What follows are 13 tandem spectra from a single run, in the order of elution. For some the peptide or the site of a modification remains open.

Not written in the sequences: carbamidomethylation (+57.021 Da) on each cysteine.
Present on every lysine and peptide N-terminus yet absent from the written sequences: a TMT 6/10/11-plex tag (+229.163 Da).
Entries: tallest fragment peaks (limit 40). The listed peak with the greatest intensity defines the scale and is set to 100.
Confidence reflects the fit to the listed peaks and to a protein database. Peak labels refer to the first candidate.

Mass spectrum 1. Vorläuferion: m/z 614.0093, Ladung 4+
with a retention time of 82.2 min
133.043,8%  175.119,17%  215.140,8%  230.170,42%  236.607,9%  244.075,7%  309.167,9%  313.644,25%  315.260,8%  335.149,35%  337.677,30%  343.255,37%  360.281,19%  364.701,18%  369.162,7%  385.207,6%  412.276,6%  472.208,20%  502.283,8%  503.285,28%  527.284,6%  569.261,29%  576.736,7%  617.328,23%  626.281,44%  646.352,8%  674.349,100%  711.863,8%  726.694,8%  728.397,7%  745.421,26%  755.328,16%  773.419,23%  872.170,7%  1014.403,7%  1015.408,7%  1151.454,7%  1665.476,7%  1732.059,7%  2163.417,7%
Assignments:
y1+ +R 175.119
y2+ +C 335.149
y3+ +H 472.208
y3++ 236.607
y4+ +P 569.261
y5+ +G 626.281
y5++ 313.644
y6+ +E 755.328
y9+ +GSD 1014.403
b1+ +L 343.255
b2+ +C 503.285
b3+ +N 617.328
b4+ +G 674.349
b5+ +V 773.419
y6-H2O++ 369.162
a1+ 315.260
a4+ 646.352
a5+ 745.421
immonium C(cam) 133.043
intact tag 230.170
y9+ 13C 1015.408
Proposed peptide: LCNGVQDCM[Oxidation]DGSDEGPHCR picked at isotope +1, probability 90%
Source protein: Prolow-density lipoprotein receptor-related protein 1 (LRP1, Q07954)

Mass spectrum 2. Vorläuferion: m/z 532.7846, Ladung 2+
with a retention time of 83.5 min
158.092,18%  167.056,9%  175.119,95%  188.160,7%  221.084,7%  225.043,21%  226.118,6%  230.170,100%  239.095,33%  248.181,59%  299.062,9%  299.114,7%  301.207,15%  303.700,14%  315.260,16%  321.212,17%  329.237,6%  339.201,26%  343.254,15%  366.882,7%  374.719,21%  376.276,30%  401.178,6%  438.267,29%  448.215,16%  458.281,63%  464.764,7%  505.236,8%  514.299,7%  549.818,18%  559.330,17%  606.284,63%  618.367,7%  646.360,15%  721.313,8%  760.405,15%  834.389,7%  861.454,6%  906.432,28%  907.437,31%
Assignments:
y1+ +R 175.119
y4+ +SNE 505.236
y5+ +T 606.284
y6+ +D 721.313
b1+ +L 343.254
b2+ +D 458.281
b3+ +T 559.330
b4+ +S 646.360
b5+ +N 760.405
y1-NH3+ 158.092
y3-NH3+ 401.178
a1+ 315.260
a4+ 618.367
intact tag 230.170
Proposed peptide: LDTSNER picked at isotope +1, probability 99%

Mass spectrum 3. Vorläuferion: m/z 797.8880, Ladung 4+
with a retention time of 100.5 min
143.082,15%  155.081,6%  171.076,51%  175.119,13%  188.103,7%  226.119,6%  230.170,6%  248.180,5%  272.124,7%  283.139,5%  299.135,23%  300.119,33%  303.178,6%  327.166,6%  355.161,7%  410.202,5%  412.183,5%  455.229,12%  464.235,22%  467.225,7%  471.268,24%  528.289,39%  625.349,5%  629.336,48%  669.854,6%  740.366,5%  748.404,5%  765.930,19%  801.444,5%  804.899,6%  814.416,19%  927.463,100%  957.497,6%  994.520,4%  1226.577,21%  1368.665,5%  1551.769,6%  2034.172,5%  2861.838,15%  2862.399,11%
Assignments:
y1+ +R 175.119
y3+ +GA 303.178
y5+ +PA 471.268
y6+ +G 528.289
y7+ +T 629.336
y9+ +GQ 814.416
y10+ +P[Oxidation] 927.463
y10++ 464.235
y13+ +P[Oxidation]GE 1226.577
b5+ 625.349
b10+ 994.520
b15+ 1551.769
y8-NH3+ 740.366
y10-H2O++ 455.229
int. AA 143.082
int. GP 155.081
int. P[Oxidation]G 171.076
int. PQ 226.119
int. GPQ 283.139
int. P[Oxidation]GQ 299.135
int. GEP[Oxidation] 300.119
int. TGPA 327.166
int. PAGE 355.161
int. PP[Oxidation]GAA 410.202
int. PP[Oxidation]GAAG 467.225
intact tag 230.170
Proposed peptide: GPP[Oxidation]GAAGAP[Oxidation]GPQGFQGPAGEP[Oxidation]GEP[Oxidation]GQTGPAGAR, probability 35%; another sequence or form, probability 65%

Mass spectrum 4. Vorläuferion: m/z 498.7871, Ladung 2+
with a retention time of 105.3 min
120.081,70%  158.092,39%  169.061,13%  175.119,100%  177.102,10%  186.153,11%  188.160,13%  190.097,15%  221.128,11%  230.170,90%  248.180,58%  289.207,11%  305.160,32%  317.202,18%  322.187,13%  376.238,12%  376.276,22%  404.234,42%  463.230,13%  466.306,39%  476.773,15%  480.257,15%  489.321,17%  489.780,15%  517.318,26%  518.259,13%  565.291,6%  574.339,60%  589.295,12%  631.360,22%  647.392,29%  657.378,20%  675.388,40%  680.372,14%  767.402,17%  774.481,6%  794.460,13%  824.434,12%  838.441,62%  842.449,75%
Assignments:
y1+ +R 175.119
y2+ +F 322.187
y4+ +GT 480.257
y6+ +SI 680.372
b1+ +S 317.202
b2+ +S 404.234
b3+ +I 517.318
b4+ +G 574.339
b5+ +T 675.388
y1-NH3+ 158.092
y2-NH3+ 305.160
y4-NH3+ 463.230
b5-H2O+ 657.378
a1+ 289.207
a2+ 376.238
a3+ 489.321
a5+ 647.392
p-H2O++ 489.780
immonium F 120.081
intact tag 230.170
Proposed peptide: SSIGTFR, probability 99%
Source protein: EGF-containing fibulin-like extracellular matrix protein 1 (EFEMP1, Q12805)

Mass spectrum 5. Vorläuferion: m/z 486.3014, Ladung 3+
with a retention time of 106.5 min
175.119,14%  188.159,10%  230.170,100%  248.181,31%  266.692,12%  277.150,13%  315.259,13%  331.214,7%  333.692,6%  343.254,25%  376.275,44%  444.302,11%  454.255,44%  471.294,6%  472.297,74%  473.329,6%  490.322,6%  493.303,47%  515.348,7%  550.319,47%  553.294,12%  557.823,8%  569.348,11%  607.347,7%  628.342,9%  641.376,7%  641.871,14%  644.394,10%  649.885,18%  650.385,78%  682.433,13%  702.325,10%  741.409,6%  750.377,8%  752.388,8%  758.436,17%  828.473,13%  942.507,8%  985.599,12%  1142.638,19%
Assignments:
y1+ +K 376.275
y2++ +R 266.692
y3++ +E 331.214
y6+ +PLN 985.599
y6++ 493.303
y7++ +E 557.823
b1+ +L 343.254
b2+ +E 472.297
b3+ +P 569.348
b4+ +L 682.433
y2-NH3+ 515.348
y3-NH3+ 644.394
y4-NH3+ 758.436
a1+ 315.259
a2+ 444.302
intact tag 230.170
Proposed peptide: LEPLNERK, probability 99%
Source protein: Spectrin beta chain, non-erythrocytic 1 (SPTBN1, Q01082)

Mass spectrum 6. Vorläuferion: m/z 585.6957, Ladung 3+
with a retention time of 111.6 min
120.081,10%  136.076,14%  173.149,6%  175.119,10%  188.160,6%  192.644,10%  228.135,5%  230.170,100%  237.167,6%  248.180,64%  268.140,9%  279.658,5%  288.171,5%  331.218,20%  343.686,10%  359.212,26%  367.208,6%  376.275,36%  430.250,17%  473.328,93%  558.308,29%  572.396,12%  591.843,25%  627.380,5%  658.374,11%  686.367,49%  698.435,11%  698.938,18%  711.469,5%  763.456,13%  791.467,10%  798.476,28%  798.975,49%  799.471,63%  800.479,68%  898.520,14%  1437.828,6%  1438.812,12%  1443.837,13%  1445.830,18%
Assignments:
y1+ +K 376.275
y2+ +P 473.328
y2++ 237.167
y3+ +V 572.396
y10++ 698.435
b1+ +E 359.212
b2+ +A 430.250
b3+ +Q 558.308
b4+ +Q 686.367
b6+ +LV 898.520
b8++ +QR 591.843
y4-NH3+ 711.469
a1+ 331.218
a4+ 658.374
intact tag 230.170
y10++ 13C 698.938
Proposed peptide: EAQQLVQRVPK picked at isotope +1, probability 99%
Source protein: Beta-adrenergic receptor kinase 1 (GRK2, P25098)

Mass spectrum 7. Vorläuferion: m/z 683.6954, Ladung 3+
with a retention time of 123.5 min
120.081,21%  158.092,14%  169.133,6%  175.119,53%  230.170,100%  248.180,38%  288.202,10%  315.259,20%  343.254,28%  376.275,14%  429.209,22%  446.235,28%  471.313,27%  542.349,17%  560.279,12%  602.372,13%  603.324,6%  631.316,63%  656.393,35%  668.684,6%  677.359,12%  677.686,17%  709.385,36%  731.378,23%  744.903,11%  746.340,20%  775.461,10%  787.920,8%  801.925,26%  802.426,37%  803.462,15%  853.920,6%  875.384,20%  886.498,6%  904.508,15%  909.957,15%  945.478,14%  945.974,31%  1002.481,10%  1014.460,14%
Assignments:
y1+ +R 175.119
y4+ +PSS 446.235
y5+ +N 560.279
y6+ +A 631.316
y7+ +D 746.340
y8+ +E 875.384
b1+ +L 343.254
b2+ +Q 471.313
b3+ +A 542.349
b4+ +N 656.393
b5+ +F 803.462
b6+ +T 904.508
b10++ 709.385
b11++ +A 744.903
b12++ +N 801.925
y1-NH3+ 158.092
y4-NH3+ 429.209
y9-NH3+ 1014.460
b6-H2O+ 886.498
a1+ 315.259
a5+ 775.461
p-H2O+++ 677.359
p-NH3+++ 677.686
immonium F 120.081
intact tag 230.170
b12++ 13C 802.426
Proposed peptide: LQANFTIREDANPSSR picked at isotope +1, probability 99%
Source protein: tRNA (guanine(26)-N(2))-dimethyltransferase (TRMT1, Q9NXH9)

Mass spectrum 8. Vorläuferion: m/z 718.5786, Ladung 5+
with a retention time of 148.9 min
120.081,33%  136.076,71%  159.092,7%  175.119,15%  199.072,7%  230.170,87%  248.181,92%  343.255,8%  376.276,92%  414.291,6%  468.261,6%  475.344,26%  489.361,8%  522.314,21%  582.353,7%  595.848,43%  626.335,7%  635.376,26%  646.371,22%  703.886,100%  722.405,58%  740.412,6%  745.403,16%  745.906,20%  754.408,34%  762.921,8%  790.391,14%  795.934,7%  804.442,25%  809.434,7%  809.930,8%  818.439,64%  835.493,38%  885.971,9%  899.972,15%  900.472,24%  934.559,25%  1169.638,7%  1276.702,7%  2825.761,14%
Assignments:
y1+ +K 376.276
y2+ +V 475.344
y3+ +C 635.376
y4+ +S 722.405
y5+ +L 835.493
y6+ +V 934.559
b1+ +L 343.255
b2+ +A 414.291
b8++ 522.314
b9++ +F 595.848
b10++ +T 646.371
b11++ +D 703.886
b12++ +T 754.408
b13++ +Q 818.439
b14++ +Y 899.972
b12-H2O++ 745.403
b13-H2O++ 809.434
b13-NH3++ 809.930
immonium F 120.081
immonium Y 136.076
intact tag 230.170
b12-H2O++ 13C 745.906
b14++ 13C 900.472
Proposed peptide: LAAFRPSAFTDTQYLQDTM[Oxidation]NHVLSCVK picked at isotope +1, probability 85%; another sequence or form, probability 15%
Source protein: Serine/threonine-protein kinase mTOR (MTOR, P42345)

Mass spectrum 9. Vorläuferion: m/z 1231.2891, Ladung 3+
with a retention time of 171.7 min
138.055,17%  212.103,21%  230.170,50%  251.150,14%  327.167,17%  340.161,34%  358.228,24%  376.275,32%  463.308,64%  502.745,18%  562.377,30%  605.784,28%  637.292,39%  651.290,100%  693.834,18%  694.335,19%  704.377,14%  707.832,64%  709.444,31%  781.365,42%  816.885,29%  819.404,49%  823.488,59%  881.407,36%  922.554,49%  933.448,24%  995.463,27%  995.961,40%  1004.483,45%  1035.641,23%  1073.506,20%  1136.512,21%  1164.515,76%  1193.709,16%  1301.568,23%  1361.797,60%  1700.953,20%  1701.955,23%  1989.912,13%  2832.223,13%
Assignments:
y1+ +K 376.275
y2+ +S 463.308
y3+ +V 562.377
y4+ +F 709.444
y5+ +N 823.488
y6+ +V 922.554
y7+ +I 1035.641
y9+ +SA 1193.709
y11+ +PA 1361.797
y14+ +PNQ 1700.953
b1+ +Q 358.228
b5+ 704.377
b6+ +D 819.404
b7+ +N 933.448
b8+ +A 1004.483
b9+ +C 1164.515
b10+ +H 1301.568
b10++ 651.290
b11++ +L 707.832
b12++ +F 781.365
b13++ +A 816.885
b14++ +E 881.407
b16+ +LD 1989.912
b16++ 995.463
int. PN 212.103
int. HL 251.150
int. PASA 327.167
int. PNQ 340.161
intact tag 230.170
b16++ 13C 995.961
y14+ 13C 1701.955
Proposed peptide: QGSTTDNACHLFAELDPNQPASAIVNFVSK picked at isotope +2, probability 50%; QGSTTDNACHLFAELDPN[Deamidated]QPASAIVNFVSK picked at isotope +1, probability 35%; QGSTTDNACHLFAELDPNQ[Deamidated]PASAIVNFVSK picked at isotope +1, probability 10%
Source protein: Tensin-1 (TNS1, Q9HBL0)

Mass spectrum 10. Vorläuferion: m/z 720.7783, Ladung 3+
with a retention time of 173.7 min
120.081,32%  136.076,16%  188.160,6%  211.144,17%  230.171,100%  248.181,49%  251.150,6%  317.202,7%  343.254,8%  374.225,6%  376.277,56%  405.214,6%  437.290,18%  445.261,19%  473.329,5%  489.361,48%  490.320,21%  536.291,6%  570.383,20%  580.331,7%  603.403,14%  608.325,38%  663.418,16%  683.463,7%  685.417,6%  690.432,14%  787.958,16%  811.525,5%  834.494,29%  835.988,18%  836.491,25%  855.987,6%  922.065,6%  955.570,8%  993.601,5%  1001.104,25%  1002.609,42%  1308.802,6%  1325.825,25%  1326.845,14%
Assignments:
y1+ +K 376.277
y2+ +L 489.361
y5++ +RLD 437.290
y6+ +E 1002.609
y9+ +PLL 1325.825
y9++ 663.418
y14++ 922.065
b1+ +S 317.202
b2+ +G 374.225
b3+ +A 445.261
b4+ +Y 608.325
b6+ +LI 834.494
b13++ 835.988
y9-NH3+ 1308.802
a4+ 580.331
int. IP 211.144
int. GAYL 405.214
immonium Y 136.076
intact tag 230.171
b13++ 13C 836.491
Proposed peptide: SGAYLIPLLERLDLK picked at isotope +1, probability 99%
Source protein: Probable ATP-dependent RNA helicase DDX6 (DDX6, P26196)

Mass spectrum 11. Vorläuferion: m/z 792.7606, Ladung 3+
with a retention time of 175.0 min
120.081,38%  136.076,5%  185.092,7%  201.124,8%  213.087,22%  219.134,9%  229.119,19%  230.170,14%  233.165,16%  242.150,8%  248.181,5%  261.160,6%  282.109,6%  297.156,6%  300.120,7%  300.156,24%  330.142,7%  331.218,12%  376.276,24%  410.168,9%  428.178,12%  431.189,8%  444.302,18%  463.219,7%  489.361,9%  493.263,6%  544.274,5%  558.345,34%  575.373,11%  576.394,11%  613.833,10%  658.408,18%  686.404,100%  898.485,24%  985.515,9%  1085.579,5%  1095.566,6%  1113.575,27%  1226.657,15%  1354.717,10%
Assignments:
y2+ +LS 219.134
b1+ +T 331.218
b2+ +L 444.302
b3+ +N 558.345
b4+ +Q 686.404
b6+ +PD 898.485
b7+ +S 985.515
b8+ +Q 1113.575
b9+ +L 1226.657
b10+ +Q 1354.717
y2-H2O+ 201.124
b8-H2O+ 1095.566
a4+ 658.408
a8+ 1085.579
int. PD-CO 185.092
int. PD 213.087
int. LF-CO 233.165
int. QL 242.150
int. LF 261.160
int. PDS-H2O 282.109
int. PDS 300.120
int. TGNG 330.142
int. QPDS 428.178
immonium F 120.081
intact tag 230.170
Proposed peptide: TLNQPDSQLQLTTGNGLFLS, probability 99%
Source protein: Alpha-1-antitrypsin (SERPINA1, P01009)

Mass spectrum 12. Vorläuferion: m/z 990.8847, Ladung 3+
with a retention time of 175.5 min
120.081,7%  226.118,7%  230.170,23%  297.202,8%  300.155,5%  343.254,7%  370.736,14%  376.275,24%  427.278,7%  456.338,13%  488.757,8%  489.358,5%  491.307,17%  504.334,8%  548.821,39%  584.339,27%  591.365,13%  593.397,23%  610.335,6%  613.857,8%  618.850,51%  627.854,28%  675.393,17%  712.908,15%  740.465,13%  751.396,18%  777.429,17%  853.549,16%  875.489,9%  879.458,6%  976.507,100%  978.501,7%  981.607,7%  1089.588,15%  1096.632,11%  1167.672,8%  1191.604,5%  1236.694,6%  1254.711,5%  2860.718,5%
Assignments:
y1+ +K 376.275
y2+ +Q 504.334
y3+ +S 591.365
y4+ +C 751.396
y5+ +Q 879.458
y6+ +P 976.507
y6++ 488.757
y7+ +I 1089.588
b1+ +I 343.254
b2+ +L 456.338
b3+ +H 593.397
b3++ 297.202
b4+ +F 740.465
b4++ 370.736
b5+ +L 853.549
b5++ 427.278
b6+ +Q 981.607
b6++ 491.307
b7+ +D 1096.632
b7++ 548.821
b8+ +A 1167.672
b8++ 584.339
b9+ +S 1254.711
b9++ 627.854
b11++ +IG 712.908
b12++ +E 777.429
b9-H2O+ 1236.694
b9-H2O++ 618.850
b10-H2O++ 675.393
b14-H2O++ 875.489
int. PQ 226.118
int. IGE 300.155
immonium F 120.081
intact tag 230.170
Proposed peptide: ILHFLQDASIGELTLIPQCSQK picked at isotope +1, probability 90%
Source protein: SWI/SNF-related matrix-associated actin-dependent regulator of chromatin subfamily A containing DEAD/H box 1 (SMARCAD1, Q9H4L7)

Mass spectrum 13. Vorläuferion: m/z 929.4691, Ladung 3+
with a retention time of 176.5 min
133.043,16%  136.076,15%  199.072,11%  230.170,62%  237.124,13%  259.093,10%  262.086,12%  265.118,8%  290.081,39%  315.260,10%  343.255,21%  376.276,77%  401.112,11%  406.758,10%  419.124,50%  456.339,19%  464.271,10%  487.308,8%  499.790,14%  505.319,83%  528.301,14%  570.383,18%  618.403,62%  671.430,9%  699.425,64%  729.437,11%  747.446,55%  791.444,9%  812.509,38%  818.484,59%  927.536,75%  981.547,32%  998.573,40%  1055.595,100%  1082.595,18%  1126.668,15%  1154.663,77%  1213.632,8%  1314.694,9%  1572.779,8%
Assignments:
y1+ +K 376.276
y2+ +E 505.319
y3+ +I 618.403
y4+ +E 747.446
y5+ +A 818.484
y6+ +Y 981.547
y7+ +T 1082.595
y8+ +M 1213.632
b1+ +I 343.255
b2+ +L 456.339
b3+ +N 570.383
b4+ +E 699.425
b5+ +I 812.509
b6+ +D 927.536
b7+ +A 998.573
b8+ +G 1055.595
b9+ +V 1154.663
b10+ +C 1314.694
b12+ +EE 1572.779
y2-H2O+ 487.308
y4-H2O+ 729.437
a1+ 315.260
a4+ 671.430
a9+ 1126.668
int. TY-CO 237.124
int. EE 259.093
int. CE-CO 262.086
int. TY 265.118
int. CE 290.081
int. CEE-H2O 401.112
int. CEE 419.124
immonium C(cam) 133.043
immonium Y 136.076
intact tag 230.170
Proposed peptide: ILNEIDAGVCEEMTYAEIEK picked at isotope +1, probability 99%
Source protein: 6-phosphofructo-2-kinase/fructose-2,6-bisphosphatase 2 (PFKFB2, O60825)

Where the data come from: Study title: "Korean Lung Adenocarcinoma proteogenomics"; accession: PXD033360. Source species: Homo sapiens. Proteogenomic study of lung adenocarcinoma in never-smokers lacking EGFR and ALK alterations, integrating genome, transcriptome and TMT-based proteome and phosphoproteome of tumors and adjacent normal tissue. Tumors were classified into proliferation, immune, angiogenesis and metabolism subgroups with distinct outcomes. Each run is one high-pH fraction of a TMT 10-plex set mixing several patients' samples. The sample: material: lung tissue; clinical group: never-smoker lung adenocarcinoma without EGFR or ALK alteration; extract: tryptic peptides, high-pH reversed-phase fraction, global proteome; fraction: 23. Digestion was done with trypsin. The spectra come from Q Exactive, and fragmentation was by HCD.